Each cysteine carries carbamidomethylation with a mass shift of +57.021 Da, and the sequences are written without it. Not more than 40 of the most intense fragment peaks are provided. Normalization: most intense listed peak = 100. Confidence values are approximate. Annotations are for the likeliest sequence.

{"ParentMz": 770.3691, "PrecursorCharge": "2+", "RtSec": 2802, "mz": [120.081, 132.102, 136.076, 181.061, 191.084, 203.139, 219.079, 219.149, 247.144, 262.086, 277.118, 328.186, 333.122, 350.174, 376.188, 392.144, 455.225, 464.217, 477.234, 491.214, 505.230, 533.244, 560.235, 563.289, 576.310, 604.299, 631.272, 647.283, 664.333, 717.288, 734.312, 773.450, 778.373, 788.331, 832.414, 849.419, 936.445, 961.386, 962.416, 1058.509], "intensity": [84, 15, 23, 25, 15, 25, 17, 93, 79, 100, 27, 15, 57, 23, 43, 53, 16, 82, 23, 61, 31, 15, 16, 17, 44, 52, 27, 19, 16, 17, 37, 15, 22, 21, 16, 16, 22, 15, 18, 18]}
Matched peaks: y1 +L at 132.10; y2 +A at 203.14; y3 +M[Oxidation] at 350.17; y4 +N at 464.22; y5 +V at 563.29; y6 +T at 664.33; y7 +N at 778.37; y8 +A at 849.42; y9 +S at 936.45; b2 +VF at 247.14; b3 +E at 376.19; b4 +D at 491.21; b5 +I at 604.30; b10-18 at 1058.51; a2 at 219.15; internal-M[Oxidation]A-28 at 191.08; internal-M[Oxidation]A at 219.08; internal-NM[Oxidation] at 262.09; internal-FE at 277.12; internal-NM[Oxidation]A at 333.12; internal-FED at 392.14; internal-FEDI at 505.23; imm. F at 120.08
Matches: {"VFEDISANTVNM[Oxidation]AL": 0.99}
Modifications: oxidation on M12; Calculated mass: 1538.7287 Da; From protein: Solute carrier family 15 member 1 (SLC15A1, P46059); Taxon: Homo sapiens; Measured neutral mass: 1538.724 Da; Stretches of unproven order: V1-F2

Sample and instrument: Material from Homo sapiens was analysed. Fragment ions were generated by HCD.